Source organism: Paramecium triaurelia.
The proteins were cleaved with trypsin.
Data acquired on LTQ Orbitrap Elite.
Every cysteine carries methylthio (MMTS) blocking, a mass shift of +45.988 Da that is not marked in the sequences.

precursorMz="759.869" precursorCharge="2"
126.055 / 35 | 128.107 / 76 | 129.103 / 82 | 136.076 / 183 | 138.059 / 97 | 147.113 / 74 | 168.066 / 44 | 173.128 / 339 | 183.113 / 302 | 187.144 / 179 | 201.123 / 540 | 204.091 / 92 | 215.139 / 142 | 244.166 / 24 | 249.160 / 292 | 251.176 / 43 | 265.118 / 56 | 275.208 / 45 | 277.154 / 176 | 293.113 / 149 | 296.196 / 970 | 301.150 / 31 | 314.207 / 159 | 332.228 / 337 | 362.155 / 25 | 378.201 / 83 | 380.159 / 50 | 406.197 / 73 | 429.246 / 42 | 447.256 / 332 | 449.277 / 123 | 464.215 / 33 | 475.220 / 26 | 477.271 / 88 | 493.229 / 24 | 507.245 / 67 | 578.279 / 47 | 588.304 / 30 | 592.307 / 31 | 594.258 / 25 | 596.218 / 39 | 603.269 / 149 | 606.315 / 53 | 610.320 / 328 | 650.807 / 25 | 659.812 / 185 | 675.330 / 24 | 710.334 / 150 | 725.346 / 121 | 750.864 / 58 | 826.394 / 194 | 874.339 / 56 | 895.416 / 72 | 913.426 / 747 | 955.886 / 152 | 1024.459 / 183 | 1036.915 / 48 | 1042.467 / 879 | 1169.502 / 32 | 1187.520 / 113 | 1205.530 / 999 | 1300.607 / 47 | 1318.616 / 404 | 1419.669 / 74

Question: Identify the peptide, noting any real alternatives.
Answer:
  VTLYESTDYN[Deamidated]GKK, high

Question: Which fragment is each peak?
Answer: [(129.103, "y1-18"), (136.076, "imm. Y"), (147.113, "y1"), (173.128, "a2"), (183.113, "b2-18"), (187.144, "internal-TL-28"), (201.123, "b2"), (215.139, "internal-TL"), (249.160, "internal-LY-28"), (265.118, "internal-YE-28"), (275.208, "y2"), (277.154, "internal-LY"), (293.113, "internal-YE"), (296.196, "b3-18"), (301.150, "internal-N[Deamidated]GK"), (314.207, "b3"), (332.228, "y3"), (378.201, "internal-TLY"), (406.197, "internal-LYE"), (429.246, "y4-18"), (447.256, "y4"), (449.277, "a4"), (464.215, "internal-YN[Deamidated]GK"), (477.271, "b4"), (493.229, "internal-LYES"), (507.245, "internal-TLYE"), (588.304, "b5-18"), (594.258, "y10-18^2"), (603.269, "y10^2"), (606.315, "b5"), (610.320, "y5"), (650.807, "y11-18^2"), (659.812, "y11^2"), (675.330, "b6-18"), (710.334, "y12^2"), (725.346, "y6"), (750.864, "precursor-18^2"), (826.394, "y7"), (895.416, "y8-18"), (913.426, "y8"), (1024.459, "y9-18"), (1042.467, "y9"), (1169.502, "b10-18"), (1187.520, "b10"), (1205.530, "y10"), (1300.607, "y11-18"), (1318.616, "y11"), (1419.669, "y12")]

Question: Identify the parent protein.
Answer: Beta/gamma crystallin 'Greek key' domain-containing protein (POCTA_138.1.T1590056, A0A8S1YK80, Paramecium octaurelia), residues 589 to 601; number of other genes with the same peptide: 4.

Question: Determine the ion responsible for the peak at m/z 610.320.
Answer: The peak at m/z 610.320 belongs to y5, i.e. the last 5 residues (YNGKK), charge 1+.

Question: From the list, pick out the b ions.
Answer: b2, b3, b4, b5 and b10.

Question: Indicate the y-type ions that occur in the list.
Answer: y1, y2, y3, y4, y5, y6, y7, y8, y9, y10, y11 and y12.